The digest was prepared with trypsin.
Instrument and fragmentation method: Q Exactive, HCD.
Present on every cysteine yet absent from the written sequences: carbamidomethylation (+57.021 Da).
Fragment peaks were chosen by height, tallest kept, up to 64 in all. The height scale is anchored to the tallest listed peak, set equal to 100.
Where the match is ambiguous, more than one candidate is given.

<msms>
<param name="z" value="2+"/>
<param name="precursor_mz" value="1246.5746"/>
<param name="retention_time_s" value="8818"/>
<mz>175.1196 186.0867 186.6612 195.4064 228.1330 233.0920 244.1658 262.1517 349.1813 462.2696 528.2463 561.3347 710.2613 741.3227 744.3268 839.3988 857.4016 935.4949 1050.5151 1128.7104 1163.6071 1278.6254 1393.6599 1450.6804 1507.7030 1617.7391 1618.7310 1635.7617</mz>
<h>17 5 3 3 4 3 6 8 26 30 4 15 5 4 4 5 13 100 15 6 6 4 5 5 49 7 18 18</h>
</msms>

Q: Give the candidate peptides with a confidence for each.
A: TDLNADNLQGGDDLDPNYVLSSR 99%

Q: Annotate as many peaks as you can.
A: y1 = 175.1196, internal-NA = 186.0867, internal-LN = 228.1330, y2 = 262.1517, y3 = 349.1813, y4 = 462.2696, y5 = 561.3347, b8-H2O = 839.3988, b8 = 857.4016, y8 = 935.4949, y9 = 1050.5151, y10 = 1163.6071, y11 = 1278.6254, y12 = 1393.6599, y13 = 1450.6804, y14 = 1507.7030, y15-H2O = 1617.7391, y15-NH3 = 1618.7310, y15 = 1635.7617

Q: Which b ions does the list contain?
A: b8.

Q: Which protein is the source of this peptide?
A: creatine kinase (CKB, H0ZRK1), residues 156 to 178 (not unique: other genes encoding it, 2).

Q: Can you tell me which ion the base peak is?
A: The peak at m/z 935.4949 is assigned to y8, which represents the last 8 residues (PNYVLSSR), charge 1+.

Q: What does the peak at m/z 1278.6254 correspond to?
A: m/z 1278.6254 is identified as y11, representing the last 11 residues (DLDPNYVLSSR), charge 1+.